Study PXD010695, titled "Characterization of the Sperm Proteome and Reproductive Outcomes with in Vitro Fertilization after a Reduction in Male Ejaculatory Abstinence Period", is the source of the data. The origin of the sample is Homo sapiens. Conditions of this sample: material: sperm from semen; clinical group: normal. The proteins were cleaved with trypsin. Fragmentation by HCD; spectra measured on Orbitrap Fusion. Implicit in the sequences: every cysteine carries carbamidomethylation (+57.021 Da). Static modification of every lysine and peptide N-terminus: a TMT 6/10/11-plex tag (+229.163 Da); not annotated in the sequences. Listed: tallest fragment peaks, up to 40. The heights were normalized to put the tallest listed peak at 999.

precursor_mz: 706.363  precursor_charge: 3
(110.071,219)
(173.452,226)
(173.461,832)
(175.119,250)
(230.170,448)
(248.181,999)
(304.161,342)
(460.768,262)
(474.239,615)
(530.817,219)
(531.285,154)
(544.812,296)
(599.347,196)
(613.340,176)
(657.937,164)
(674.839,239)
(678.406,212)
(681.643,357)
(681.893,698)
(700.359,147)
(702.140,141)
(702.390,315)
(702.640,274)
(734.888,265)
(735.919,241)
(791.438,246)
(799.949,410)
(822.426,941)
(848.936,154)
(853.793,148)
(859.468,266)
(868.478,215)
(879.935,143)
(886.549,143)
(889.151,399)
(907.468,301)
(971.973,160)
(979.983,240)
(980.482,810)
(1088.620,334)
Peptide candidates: unknown
Measured neutral mass: 2116.067 Da